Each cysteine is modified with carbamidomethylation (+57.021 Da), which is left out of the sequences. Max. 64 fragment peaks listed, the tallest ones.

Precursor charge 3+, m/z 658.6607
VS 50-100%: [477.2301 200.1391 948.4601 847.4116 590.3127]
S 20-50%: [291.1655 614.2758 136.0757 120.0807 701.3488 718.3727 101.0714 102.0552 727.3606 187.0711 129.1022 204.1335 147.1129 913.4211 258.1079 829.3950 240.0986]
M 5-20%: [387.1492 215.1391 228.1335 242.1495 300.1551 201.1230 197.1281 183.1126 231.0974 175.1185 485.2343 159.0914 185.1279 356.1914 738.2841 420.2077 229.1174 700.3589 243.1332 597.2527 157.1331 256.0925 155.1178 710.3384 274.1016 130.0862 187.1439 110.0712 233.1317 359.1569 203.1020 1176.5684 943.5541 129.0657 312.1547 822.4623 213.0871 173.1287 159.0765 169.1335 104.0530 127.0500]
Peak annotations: immonium Q 101.0714; immonium E 102.0552; y1-H2O 129.1022; y1-NH3 130.0862; y1 147.1129; int. IA-CO 157.1331; int. AD-CO 159.0765; int. IA 185.1279; int. AD 187.0711; int. LT-CO 187.1439; int. LT-H2O 197.1281; a2 200.1391; int. DL-CO 201.1230; int. TE-CO 203.1020; y2 204.1335; int. TE-H2O 213.0871; int. LT 215.1391; b2 228.1335; int. DL 229.1174; int. TE 231.0974; int. QE-H2O 240.0986; int. LQ 242.1495; int. EI 243.1332; int. GES-H2O 256.0925; int. QE 258.1079; int. GES 274.1016; y3 291.1655; int. IAD 300.1551; b3 356.1914; int. TEQ 359.1569; int. QEE 387.1492; y4 420.2077; y5 477.2301; b4 485.2343; y6 590.3127; b5-NH3 597.2527; b5 614.2758; y7-H2O 700.3589; y7-NH3 701.3488; b6-NH3 710.3384; y7 718.3727; b6 727.3606; y8-H2O 829.3950; y8 847.4116; b8 913.4211; y9 948.4601; y11 1176.5684
Matches:
* NLQEEIADLTEQIGESGK (confidence 99%)
PTMs: none
Chemical formula: C82H136N22O34
Error: +0.7 ppm
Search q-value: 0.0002
Residues whose order the peaks leave open: N1-L2

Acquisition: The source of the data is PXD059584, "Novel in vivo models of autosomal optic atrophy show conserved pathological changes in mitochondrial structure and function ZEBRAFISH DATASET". Sample from Danio rerio. Experimental condition: material: larval heads. Protease used: trypsin. Which instrument? Q Exactive. The peak lists were processed by MaxQuant, which moves fragments of known charge to their 1+ m/z.